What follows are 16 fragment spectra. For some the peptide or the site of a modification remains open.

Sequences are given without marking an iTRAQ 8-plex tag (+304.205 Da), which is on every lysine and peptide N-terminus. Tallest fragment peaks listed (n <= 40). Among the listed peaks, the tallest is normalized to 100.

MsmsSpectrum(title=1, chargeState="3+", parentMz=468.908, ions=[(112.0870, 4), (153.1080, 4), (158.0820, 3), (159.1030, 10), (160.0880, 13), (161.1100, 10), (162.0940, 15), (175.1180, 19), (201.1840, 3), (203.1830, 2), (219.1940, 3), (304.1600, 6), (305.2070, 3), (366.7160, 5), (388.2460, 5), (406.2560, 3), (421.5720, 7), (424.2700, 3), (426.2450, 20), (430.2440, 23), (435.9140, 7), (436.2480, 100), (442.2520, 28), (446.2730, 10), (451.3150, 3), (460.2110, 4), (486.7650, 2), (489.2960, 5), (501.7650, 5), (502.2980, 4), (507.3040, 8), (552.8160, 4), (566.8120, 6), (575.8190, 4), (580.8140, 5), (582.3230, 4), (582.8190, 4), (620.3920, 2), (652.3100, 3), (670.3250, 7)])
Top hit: TTIARSS[+79.9663]ER
Est. probability: 60%
Other possibilities: TTIARS[+79.9663]SER (25%)
Assigned peaks for the first candidate: {"112.0870": "R-NH3 immonium", "175.1180": "y1", "304.1600": "y2", "406.2560": "b1", "424.2700": "b5++", "436.2480": "prec-H3PO4+++", "460.2110": "y4-H3PO4", "489.2960": "b2-H2O", "502.2980": "b7-H3PO4++", "507.3040": "b2", "566.8120": "b8-H3PO4++", "620.3920": "b3"}

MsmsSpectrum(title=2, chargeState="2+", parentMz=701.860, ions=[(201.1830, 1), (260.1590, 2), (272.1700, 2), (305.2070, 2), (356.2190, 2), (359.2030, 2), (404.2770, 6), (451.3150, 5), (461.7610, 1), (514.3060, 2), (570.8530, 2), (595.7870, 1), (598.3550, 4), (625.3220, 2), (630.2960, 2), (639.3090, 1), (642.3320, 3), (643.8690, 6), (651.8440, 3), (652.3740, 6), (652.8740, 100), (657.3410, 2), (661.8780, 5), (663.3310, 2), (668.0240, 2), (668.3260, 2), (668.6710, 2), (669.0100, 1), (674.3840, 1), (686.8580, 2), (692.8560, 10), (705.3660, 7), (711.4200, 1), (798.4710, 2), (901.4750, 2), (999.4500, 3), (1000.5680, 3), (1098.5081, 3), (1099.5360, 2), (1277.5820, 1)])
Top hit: unidentified

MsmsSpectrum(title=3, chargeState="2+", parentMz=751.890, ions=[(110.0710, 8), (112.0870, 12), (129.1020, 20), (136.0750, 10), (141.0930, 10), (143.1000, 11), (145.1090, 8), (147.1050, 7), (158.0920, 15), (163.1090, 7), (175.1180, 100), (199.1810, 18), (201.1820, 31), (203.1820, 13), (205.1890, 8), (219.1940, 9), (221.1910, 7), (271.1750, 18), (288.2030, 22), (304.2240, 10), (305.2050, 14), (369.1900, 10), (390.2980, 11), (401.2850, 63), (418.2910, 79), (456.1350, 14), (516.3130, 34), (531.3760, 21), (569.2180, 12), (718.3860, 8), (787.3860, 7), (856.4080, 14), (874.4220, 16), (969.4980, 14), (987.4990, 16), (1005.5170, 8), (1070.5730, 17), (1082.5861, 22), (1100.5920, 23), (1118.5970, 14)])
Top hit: LISSS[+79.9663]DDLLR
Est. probability: 50%
Other possibilities: LISS[+79.9663]SDDLLR (40%)
Assigned peaks for the first candidate: {"112.0870": "R-NH3 immonium", "158.0920": "y1-NH3", "175.1180": "y1", "271.1750": "y2-NH3", "288.2030": "y2", "390.2980": "a1", "401.2850": "y3", "418.2910": "b1", "516.3130": "y4", "531.3760": "b2", "787.3860": "y7-H3PO4", "874.4220": "y8-H3PO4", "987.4990": "y9-H3PO4"}

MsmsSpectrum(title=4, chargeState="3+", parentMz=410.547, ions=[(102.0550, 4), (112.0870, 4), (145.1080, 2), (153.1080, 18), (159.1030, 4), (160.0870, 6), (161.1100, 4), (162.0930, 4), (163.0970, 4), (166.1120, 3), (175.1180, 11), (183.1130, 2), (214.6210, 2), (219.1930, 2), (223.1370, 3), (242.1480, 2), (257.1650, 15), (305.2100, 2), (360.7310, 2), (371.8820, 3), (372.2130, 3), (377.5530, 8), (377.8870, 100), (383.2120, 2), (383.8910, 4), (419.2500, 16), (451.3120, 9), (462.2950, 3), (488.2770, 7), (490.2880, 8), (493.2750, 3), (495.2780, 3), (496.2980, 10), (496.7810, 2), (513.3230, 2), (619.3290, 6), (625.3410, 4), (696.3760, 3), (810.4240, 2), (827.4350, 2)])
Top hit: NAEIS[+79.9663]RR
Est. probability: 60%
Assigned peaks: {"102.0550": "E immonium", "112.0870": "R-NH3 immonium", "166.1120": "y2++", "175.1180": "y1", "257.1650": "y4-H3PO4++", "305.2100": "cleaved tag", "377.8870": "prec-H3PO4+++", "419.2500": "b1", "462.2950": "a2", "490.2880": "b2", "513.3230": "y4-H3PO4", "619.3290": "b3"}

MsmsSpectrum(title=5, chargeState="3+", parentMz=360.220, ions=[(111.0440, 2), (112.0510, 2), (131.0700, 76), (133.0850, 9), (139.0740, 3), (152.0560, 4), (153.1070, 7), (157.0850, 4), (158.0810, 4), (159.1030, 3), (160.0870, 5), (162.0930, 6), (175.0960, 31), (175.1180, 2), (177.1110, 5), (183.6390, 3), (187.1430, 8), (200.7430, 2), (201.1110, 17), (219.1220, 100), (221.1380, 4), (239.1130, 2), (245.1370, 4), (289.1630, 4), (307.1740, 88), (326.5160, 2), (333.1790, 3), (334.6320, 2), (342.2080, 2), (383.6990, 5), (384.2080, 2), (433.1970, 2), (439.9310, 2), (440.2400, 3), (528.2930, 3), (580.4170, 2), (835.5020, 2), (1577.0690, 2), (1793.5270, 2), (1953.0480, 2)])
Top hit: not identified

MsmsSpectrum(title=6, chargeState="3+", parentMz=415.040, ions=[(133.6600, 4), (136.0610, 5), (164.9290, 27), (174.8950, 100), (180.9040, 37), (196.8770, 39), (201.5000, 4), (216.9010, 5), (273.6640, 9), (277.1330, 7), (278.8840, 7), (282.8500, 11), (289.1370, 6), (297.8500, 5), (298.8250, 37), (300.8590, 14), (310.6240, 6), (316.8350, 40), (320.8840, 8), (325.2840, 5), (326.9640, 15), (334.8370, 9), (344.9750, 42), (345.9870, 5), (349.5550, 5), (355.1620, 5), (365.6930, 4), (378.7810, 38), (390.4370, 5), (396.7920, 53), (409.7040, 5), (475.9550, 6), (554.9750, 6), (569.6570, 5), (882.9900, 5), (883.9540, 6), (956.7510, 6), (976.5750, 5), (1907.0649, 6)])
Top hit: no reliable match

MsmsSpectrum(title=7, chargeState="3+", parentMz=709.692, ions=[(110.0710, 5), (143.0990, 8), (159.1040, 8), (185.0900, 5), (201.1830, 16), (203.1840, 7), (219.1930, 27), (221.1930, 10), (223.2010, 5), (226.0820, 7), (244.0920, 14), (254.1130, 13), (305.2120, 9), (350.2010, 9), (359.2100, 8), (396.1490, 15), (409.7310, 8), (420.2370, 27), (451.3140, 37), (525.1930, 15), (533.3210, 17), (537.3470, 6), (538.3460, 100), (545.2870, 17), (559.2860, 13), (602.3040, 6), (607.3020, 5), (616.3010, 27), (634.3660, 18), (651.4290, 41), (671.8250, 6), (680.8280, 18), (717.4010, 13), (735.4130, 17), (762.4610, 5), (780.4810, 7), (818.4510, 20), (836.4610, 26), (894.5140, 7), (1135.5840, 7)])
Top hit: none found

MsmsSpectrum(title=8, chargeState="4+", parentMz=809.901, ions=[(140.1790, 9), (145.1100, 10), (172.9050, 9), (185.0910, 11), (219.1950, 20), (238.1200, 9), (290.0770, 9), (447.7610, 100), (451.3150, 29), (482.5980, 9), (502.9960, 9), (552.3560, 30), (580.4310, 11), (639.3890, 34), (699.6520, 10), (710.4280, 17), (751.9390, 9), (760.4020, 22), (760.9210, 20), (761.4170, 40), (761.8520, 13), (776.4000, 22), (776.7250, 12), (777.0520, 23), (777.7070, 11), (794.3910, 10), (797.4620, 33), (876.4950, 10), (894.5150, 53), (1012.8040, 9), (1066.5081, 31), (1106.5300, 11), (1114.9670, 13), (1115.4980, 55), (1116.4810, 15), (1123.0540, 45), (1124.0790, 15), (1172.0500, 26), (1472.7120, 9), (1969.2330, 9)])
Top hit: IM[+15.9949]S[+79.9663]AGSSSSDKETEDLPSASTK
Est. probability: 30%
Other possibilities: IM[+15.9949]SAGS[+79.9663]SSSDKETEDLPSASTK (20%); IM[+15.9949]SAGSS[+79.9663]SSDKETEDLPSASTK (15%); IM[+15.9949]SAGSSS[+79.9663]SDKETEDLPSASTK (10%)
Assigned peaks for the first candidate: {"185.0910": "internal PS", "447.7610": "y6++", "451.3150": "y1", "552.3560": "y2", "639.3890": "y3", "710.4280": "y4", "797.4620": "y5", "876.4950": "y6-H2O", "894.5150": "y6", "1066.5081": "b15-H3PO4++", "1115.4980": "b15++", "1123.0540": "b16-H3PO4++", "1172.0500": "b16++"}

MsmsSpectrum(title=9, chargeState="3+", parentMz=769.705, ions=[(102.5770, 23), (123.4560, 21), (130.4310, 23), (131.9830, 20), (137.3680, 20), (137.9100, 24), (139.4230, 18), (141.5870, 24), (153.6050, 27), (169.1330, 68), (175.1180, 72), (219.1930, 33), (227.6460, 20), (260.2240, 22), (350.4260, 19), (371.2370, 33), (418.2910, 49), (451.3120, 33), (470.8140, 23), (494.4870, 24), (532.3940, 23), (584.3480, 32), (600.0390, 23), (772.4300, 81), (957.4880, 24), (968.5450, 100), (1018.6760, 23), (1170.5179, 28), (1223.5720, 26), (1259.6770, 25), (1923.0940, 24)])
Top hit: IGS[+79.9663]DSGM[+15.9949]FGSPVSTGGVPVR
Est. probability: 40%
Other possibilities: IGSDSGM[+15.9949]FGS[+79.9663]PVSTGGVPVR (25%); IGSDS[+79.9663]GM[+15.9949]FGSPVSTGGVPVR (25%)
Assigned peaks for the first candidate: {"175.1180": "y1", "371.2370": "y3", "418.2910": "b1", "584.3480": "y6", "772.4300": "y8", "968.5450": "y10", "1259.6770": "y13"}

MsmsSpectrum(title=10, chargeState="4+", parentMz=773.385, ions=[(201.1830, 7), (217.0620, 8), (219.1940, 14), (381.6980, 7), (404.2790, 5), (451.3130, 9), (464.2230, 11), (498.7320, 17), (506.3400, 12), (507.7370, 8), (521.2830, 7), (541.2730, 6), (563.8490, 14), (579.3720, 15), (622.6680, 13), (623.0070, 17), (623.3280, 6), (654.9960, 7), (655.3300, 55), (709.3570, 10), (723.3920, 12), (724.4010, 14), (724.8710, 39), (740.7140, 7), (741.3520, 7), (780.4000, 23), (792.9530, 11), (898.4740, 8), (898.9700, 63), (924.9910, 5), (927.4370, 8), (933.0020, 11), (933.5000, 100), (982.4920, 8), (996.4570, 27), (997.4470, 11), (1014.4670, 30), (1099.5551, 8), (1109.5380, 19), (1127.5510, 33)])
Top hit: TDTSAM[+15.9949]SIPS[+79.9663]DSEEIDKGAK
Est. probability: 85%
Other possibilities: TDTSAM[+15.9949]SIPSDS[+79.9663]EEIDKGAK (10%)
Mods: oxidation on M6 and phosphorylation on S10 | Molecular formula: C105[13C]21H213N31[15N]3O50PS | Calculated monoisotopic mass: 3089.5244 Da | Cleavages seen: 11 of 19 | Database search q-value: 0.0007
Assigned peaks for the first candidate: {"451.3130": "y1", "506.3400": "y4++", "521.2830": "b2", "563.8490": "y5++", "579.3720": "y3", "655.3300": "y12+++", "709.3570": "b4", "780.4000": "b5", "792.9530": "y9++", "927.4370": "b6", "933.5000": "y12-H3PO4++", "982.4920": "y12++", "996.4570": "b7-H2O", "1014.4670": "b7", "1099.5551": "a8", "1109.5380": "b8-H2O", "1127.5510": "b8"}

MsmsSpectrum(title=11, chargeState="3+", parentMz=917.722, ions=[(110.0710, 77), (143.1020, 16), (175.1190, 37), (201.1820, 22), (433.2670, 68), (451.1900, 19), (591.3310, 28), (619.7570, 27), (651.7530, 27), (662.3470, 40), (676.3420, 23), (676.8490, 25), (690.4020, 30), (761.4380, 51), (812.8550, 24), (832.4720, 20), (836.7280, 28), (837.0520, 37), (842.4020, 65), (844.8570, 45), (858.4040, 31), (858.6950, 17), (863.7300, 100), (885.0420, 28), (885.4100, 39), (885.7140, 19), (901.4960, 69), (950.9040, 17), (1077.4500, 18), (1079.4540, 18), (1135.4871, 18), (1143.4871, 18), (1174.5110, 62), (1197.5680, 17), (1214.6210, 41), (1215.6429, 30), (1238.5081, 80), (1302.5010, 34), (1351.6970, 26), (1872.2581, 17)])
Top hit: QASVAAS[+79.9663]PTDHPNNM[+15.9949]M[+15.9949]SEYER
Est. probability: 98%
Mods: phosphorylation on S7, oxidation on M15 and oxidation on M16 | Molecular formula: C102[13C]7H172N32[15N]O44PS2 | Calculated monoisotopic mass: 2750.1620 Da | Cleavages seen: 8 of 20 | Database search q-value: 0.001
Assigned peaks: {"110.0710": "H immonium", "175.1190": "y1", "433.2670": "b1", "451.1900": "internal PTDH", "591.3310": "b3", "619.7570": "y10-CH4SO++", "651.7530": "y10++", "676.3420": "b11-H3PO4++", "676.8490": "b11-H3PO4++ iso1", "690.4020": "b4", "761.4380": "b5", "832.4720": "b6", "901.4960": "b7-H3PO4", "1197.5680": "b9", "1214.6210": "b10-H3PO4", "1302.5010": "y10"}

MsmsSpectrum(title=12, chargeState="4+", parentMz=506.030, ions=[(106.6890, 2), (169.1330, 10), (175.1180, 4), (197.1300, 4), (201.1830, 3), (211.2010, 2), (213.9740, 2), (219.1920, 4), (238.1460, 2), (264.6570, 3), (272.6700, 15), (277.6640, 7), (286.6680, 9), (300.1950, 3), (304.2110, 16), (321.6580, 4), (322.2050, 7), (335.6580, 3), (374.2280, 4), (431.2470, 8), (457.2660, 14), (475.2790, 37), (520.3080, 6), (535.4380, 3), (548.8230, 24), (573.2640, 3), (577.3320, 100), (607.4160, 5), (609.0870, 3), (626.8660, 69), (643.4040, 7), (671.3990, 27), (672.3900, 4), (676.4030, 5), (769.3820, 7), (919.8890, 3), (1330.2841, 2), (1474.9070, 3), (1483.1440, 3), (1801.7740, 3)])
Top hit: S[+79.9663]TPVVGGGLFDKR
Est. probability: 75%
Other possibilities: ST[+79.9663]PVVGGGLFDKR (25%)
Assigned peaks for the first candidate: {"175.1180": "y1", "304.2110": "y2++", "475.2790": "b2-H3PO4", "520.3080": "y6++", "548.8230": "y7++", "573.2640": "b2", "577.3320": "y8++", "607.4160": "y2", "626.8660": "y9++", "671.3990": "b4-H3PO4", "676.4030": "y10++", "769.3820": "b4"}

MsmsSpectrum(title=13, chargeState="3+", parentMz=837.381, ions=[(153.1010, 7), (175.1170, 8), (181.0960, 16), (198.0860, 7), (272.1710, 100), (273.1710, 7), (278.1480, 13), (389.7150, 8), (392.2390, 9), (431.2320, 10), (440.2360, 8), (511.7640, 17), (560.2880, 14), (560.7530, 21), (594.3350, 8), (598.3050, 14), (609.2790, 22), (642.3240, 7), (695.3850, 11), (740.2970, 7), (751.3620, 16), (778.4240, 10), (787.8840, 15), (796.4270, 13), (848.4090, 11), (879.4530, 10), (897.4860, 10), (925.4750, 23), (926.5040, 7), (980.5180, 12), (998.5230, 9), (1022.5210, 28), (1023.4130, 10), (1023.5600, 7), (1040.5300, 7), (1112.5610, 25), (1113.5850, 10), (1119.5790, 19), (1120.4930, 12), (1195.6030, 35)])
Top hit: STTTTTTNT[+79.9663]PPPSVTEGT[+79.9663]PR
Est. probability: 85%
Other possibilities: STTTTTTNT[+79.9663]PPPSVT[+79.9663]EGTPR (10%)
Mods: phosphorylation on T9 and phosphorylation on T18 | Molecular formula: C91[13C]7H166N27[15N]O44P2 | Calculated monoisotopic mass: 2509.1293 Da | Cleavages seen: 12 of 19
Assigned peaks for the first candidate: {"175.1170": "y1", "272.1710": "y2", "392.2390": "b1", "511.7640": "y10-H3PO4++", "560.2880": "y11-H3PO4++", "560.7530": "y10++", "594.3350": "b3", "609.2790": "y11++", "642.3240": "y6-H3PO4", "695.3850": "b4", "740.2970": "y6", "778.4240": "b5-H2O", "796.4270": "b5", "879.4530": "b6-H2O", "897.4860": "b6", "925.4750": "y9-H3PO4", "980.5180": "b7-H2O", "998.5230": "b7", "1022.5210": "y10-H3PO4", "1112.5610": "b8", "1119.5790": "y11-H3PO4", "1120.4930": "y10", "1195.6030": "b9-H3PO4"}

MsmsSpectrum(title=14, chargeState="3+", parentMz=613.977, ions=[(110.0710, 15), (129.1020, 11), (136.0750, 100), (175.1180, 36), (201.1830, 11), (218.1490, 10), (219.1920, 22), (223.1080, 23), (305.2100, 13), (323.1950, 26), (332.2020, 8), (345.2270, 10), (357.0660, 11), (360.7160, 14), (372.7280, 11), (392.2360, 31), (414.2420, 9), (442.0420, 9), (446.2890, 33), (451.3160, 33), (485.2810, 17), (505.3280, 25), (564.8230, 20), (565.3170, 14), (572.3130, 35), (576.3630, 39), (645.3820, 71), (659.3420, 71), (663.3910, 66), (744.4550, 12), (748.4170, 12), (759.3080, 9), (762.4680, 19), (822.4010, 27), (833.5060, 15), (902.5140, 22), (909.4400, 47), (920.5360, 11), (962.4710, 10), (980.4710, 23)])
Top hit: SLASVASYSSAS[+79.9663]VAR
Est. probability: 98%
Mods: phosphorylation on S12 | Molecular formula: C68[13C]7H127N21[15N]O29P | Calculated monoisotopic mass: 1838.9082 Da | Cleavages seen: 8 of 14
Assigned peaks: {"136.0750": "Y immonium", "175.1180": "y1", "305.2100": "cleaved tag", "345.2270": "y3", "414.2420": "y4-H3PO4", "485.2810": "y5-H3PO4", "505.3280": "b2", "572.3130": "y6-H3PO4", "576.3630": "b3", "645.3820": "b4-H2O", "659.3420": "y7-H3PO4", "663.3910": "b4", "744.4550": "b5-H2O", "762.4680": "b5", "822.4010": "y8-H3PO4", "833.5060": "b6", "902.5140": "b7-H2O", "909.4400": "y9-H3PO4", "920.5360": "b7", "980.4710": "y10-H3PO4"}

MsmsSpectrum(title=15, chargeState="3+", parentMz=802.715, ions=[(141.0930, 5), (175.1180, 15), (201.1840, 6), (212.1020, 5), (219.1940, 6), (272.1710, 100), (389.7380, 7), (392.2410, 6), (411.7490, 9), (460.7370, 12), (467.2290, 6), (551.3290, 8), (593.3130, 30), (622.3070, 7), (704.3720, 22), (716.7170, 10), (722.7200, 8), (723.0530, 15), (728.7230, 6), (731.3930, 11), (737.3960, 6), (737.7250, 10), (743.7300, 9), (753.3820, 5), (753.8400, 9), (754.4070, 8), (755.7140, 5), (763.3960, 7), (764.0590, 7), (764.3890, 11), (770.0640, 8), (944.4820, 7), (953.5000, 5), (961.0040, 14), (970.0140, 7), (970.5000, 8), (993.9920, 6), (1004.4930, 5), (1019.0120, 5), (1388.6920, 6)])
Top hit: SSNPNEATLST[+79.9663]PLRTT[+79.9663]PR
Est. probability: 65%
Other possibilities: SSNPNEATLS[+79.9663]TPLRTT[+79.9663]PR (10%); SSNPNEATLST[+79.9663]PLRT[+79.9663]TPR (5%); SSNPNEAT[+79.9663]LSTPLRTT[+79.9663]PR (5%)
Assigned peaks for the first candidate: {"175.1180": "y1", "212.1020": "internal NP", "272.1710": "y2", "392.2410": "b1", "411.7490": "y7-H3PO4++", "460.7370": "y7++", "593.3130": "b3", "770.0640": "prec-H3PO4+++", "1004.4930": "b7", "1019.0120": "b16-H3PO4++", "1388.6920": "b11-H3PO4"}

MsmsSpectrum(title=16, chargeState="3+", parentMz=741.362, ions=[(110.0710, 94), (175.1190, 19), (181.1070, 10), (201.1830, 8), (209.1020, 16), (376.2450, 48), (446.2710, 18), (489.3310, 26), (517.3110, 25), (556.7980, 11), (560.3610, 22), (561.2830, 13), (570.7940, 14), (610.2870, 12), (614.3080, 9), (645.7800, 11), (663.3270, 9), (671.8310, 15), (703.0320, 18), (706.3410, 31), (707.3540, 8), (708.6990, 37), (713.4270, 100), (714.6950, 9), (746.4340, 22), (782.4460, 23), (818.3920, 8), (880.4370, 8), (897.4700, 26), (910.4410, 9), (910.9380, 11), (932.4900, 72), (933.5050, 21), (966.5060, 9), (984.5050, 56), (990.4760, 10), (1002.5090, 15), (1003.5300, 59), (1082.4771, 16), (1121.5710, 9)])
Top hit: ALAGEADAHSDS[+79.9663]PVAGTIR
Est. probability: 99%
Mods: phosphorylation on S12 | Molecular formula: C83[13C]7H149N27[15N]O35P | Calculated monoisotopic mass: 2221.0683 Da | Cleavages seen: 13 of 18 | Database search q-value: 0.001
Assigned peaks: {"110.0710": "H immonium", "175.1190": "y1", "181.1070": "internal AH-CO", "209.1020": "internal AH", "376.2450": "b1", "446.2710": "y4", "489.3310": "b2", "517.3110": "y5", "560.3610": "b3", "561.2830": "y11-H3PO4++", "570.7940": "b9++", "610.2870": "y11++", "614.3080": "b10++", "645.7800": "y12++", "671.8310": "b11++", "706.3410": "b12-H3PO4++", "708.6990": "prec-H3PO4+++", "713.4270": "y7", "746.4340": "b5", "782.4460": "y8-H3PO4", "818.3920": "y17-H3PO4++", "880.4370": "y8", "897.4700": "y9-H3PO4", "932.4900": "b7", "984.5050": "y10-H3PO4", "1003.5300": "b8", "1082.4771": "y10", "1121.5710": "y11-H3PO4"}

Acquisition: Organism of origin: Phaeodactylum tricornutum. The proteins had been digested by trypsin. Note that the instrument was LTQ Orbitrap Velos.